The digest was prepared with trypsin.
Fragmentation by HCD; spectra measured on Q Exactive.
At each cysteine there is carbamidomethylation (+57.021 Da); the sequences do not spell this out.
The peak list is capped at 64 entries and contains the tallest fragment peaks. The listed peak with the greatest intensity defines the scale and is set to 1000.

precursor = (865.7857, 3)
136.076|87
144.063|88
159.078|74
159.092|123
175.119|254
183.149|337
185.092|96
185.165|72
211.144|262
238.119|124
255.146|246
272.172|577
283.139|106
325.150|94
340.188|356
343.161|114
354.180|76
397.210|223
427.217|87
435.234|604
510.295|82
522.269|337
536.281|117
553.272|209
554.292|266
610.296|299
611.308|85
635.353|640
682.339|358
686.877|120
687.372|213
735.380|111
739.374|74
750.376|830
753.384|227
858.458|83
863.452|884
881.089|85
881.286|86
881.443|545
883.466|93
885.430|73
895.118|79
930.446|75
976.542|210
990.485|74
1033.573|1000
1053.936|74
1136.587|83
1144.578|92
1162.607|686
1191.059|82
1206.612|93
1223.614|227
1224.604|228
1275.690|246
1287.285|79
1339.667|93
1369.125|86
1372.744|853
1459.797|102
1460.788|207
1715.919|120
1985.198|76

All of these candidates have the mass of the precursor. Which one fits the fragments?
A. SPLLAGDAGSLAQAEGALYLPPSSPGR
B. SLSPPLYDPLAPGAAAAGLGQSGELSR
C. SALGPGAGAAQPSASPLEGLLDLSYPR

SALGPGAGAAQPSASPLEGLLDLSYPR (C). Count the b and y ions that match: 2 for A, 1 for B and 22 for C.

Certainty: 99%
Labelled peaks: Imm-Y (136.076), b2 (159.078), y1 (175.119), internal-PL-CO (183.149), internal-PS (185.092), internal-PL (211.144), y2-NH3 (255.146), y2 (272.172), internal-GPGA (283.139), internal-PLE (340.188), internal-PSAS (343.161), internal-PLEG (397.210), internal-SPLE (427.217), y3 (435.234), internal-PLEGL (510.295), y4 (522.269), b7-H2O (536.281), b7 (554.292), b8 (611.308), y5 (635.353), b9 (682.339), y12 2+ (686.877), b10-H2O (735.380), y6 (750.376), b10 (753.384), y7 (863.452), b11 (881.443), y8 (976.542), y9 (1033.573), b14 (1136.587), y10-H2O (1144.578), y10 (1162.607), b15 (1223.614), y11 (1275.690), y12 (1372.744), y13 (1459.797)